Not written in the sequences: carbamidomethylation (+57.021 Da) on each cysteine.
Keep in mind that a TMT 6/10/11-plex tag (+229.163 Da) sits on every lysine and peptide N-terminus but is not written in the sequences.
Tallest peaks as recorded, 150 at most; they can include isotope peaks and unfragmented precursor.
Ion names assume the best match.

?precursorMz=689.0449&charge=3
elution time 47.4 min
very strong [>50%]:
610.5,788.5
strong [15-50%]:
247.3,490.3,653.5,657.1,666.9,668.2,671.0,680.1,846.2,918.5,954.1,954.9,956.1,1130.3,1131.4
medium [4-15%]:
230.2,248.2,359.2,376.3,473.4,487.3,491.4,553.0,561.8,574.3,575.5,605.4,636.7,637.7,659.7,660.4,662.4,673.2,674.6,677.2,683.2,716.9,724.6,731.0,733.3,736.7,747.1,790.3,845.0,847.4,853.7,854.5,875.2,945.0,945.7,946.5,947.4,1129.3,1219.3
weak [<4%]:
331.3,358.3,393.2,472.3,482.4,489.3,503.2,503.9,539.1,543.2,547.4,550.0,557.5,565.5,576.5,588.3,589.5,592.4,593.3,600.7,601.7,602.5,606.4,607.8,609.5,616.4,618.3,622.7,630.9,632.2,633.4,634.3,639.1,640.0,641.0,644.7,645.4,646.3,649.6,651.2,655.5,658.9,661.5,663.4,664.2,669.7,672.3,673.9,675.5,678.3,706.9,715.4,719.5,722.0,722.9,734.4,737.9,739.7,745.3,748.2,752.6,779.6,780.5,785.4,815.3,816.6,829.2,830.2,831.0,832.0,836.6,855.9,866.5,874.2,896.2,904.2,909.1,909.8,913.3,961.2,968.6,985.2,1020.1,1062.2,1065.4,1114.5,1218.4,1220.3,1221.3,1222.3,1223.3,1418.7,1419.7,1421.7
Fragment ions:
376.3  y1
490.3  y2
605.4  y3
733.3  y4
790.3  y9²⁺
487.3  b2
618.3  b3
610.5  b6²⁺
666.9  b7²⁺
731.0  b8²⁺
788.5  b9²⁺
491.4  y2 M+1
606.4  y3 M+1
734.4  y4 M+1
Top hit: EQMEKDIQDNK
ID confidence: confident
Modifications: only the fixed ones | Monoisotopic mass: 2064.1130 Da | Intensity explained: 26% | Bonds covered: 7 of 10 | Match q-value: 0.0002 | Protein: Disks large homolog 3 (DLG3, Q92796) | Position in protein: 680-690

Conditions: The sample was sourced from Homo sapiens. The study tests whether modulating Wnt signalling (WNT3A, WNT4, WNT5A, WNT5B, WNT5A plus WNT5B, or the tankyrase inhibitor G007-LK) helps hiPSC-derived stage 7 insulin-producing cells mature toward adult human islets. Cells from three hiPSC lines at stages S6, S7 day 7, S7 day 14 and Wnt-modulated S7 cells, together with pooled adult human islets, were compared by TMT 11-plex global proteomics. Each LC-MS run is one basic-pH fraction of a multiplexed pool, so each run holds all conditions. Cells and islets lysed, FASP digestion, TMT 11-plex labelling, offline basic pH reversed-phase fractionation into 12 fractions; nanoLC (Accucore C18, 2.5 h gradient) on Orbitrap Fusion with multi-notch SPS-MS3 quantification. Experimental condition: run type: fraction series; material: hiPSC-derived pancreatic endocrine cells and adult pancreatic islets (mixed in TMT pool); extract: basic pH reversed-phase peptide fraction. The peptides come from proteins digested with trypsin. Instrument = Orbitrap Fusion; fragmentation = CID. The fragment scans are low resolution (about ±0.5 m/z).